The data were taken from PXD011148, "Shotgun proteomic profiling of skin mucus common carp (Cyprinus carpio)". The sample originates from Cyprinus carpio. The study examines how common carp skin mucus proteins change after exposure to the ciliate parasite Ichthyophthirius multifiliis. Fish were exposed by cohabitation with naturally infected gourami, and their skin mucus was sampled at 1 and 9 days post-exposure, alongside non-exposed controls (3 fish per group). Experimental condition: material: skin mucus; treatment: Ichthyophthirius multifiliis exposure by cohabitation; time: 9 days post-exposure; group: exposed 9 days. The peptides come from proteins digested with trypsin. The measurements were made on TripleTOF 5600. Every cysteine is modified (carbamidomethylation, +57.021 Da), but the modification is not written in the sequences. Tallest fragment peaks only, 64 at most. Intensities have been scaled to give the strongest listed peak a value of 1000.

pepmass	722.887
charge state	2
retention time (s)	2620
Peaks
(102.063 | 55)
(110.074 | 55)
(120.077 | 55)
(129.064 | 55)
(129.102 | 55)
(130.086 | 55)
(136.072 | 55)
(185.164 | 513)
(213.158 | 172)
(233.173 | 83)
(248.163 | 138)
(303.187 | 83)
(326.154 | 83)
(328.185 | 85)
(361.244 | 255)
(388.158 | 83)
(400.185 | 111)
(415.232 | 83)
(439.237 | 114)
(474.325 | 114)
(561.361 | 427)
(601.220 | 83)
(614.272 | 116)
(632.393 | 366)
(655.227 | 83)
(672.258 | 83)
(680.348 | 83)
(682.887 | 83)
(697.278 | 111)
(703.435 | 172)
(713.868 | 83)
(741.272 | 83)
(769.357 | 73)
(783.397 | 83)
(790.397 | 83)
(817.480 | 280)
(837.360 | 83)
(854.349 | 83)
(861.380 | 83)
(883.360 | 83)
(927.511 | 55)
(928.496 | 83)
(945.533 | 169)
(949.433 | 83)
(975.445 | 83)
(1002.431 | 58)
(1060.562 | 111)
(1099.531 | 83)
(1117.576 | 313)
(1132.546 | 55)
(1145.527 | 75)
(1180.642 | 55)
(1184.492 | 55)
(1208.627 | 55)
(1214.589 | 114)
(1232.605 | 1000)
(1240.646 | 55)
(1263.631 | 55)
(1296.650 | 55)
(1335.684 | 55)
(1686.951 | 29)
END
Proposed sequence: VLDGDQNAASLLTK
Estimated probability: 0.99
Alternatives: nothing close
Calculated mass: 1443.7569 Da
Order not shown by the fragments: V1-L2, T13-K14
Marked peaks: 129.10 [y(1)-H2O], 130.09 [y(1)-NH3], 185.16 [a(2)], 213.16 [b(2)], 248.16 [y(2)], 328.19 [b(3)], 361.24 [y(3)], 474.33 [y(4)], 561.36 [y(5)], 632.39 [y(6)], 703.44 [y(7)], 713.87 [precursor-H2O²⁺], 817.48 [y(8)], 927.51 [y(9)-H2O], 928.50 [y(9)-NH3], 945.53 [y(9)], 1060.56 [y(10)], 1117.58 [y(11)], 1214.59 [y(12)-H2O], 1232.61 [y(12)]